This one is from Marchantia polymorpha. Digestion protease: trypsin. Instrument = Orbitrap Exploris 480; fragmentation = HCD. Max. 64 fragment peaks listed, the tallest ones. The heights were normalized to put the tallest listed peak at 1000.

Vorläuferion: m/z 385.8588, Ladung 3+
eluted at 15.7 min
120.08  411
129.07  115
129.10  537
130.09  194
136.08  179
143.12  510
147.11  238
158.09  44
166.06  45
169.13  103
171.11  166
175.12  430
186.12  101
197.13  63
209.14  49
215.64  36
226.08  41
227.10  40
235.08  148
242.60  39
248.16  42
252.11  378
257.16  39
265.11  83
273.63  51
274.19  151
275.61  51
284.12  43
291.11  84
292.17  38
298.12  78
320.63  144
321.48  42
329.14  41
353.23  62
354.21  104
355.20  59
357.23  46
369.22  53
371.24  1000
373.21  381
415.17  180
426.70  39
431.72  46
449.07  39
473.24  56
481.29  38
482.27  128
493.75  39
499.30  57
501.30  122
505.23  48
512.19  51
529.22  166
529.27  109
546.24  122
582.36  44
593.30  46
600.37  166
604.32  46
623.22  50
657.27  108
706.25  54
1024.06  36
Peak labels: 175.12 y1 +R | 274.19 y2 +V | 371.24 y3 +P | 186.12 y3++ | 499.30 y4 +Q | 252.11 b2 +NH | 415.17 b3 +Y | 529.22 b4 +N | 265.11 b4++ | 657.27 b5 +Q | 329.14 b5++ | 158.09 y1-NH3 | 257.16 y2-NH3 | 353.23 y3-H2O | 354.21 y3-NH3 | 481.29 y4-H2O | 482.27 y4-NH3 | 235.08 b2-NH3 | 512.19 b4-NH3 | 320.63 b5-NH3++ | 169.13 PV-CO internal | 197.13 PV internal | 136.08 imm. Y
Top candidate: NHYNQQPVR, probability 99%
Chemical formula: C49H74N18O15
Precursor error: -3.1 ppm
Explained intensity: 46%
Protein match: Uncharacterized protein (AXG93_2508s1210, A0A176WDG1)
Position in protein: 367-375
Stretches of unproven order: N1-H2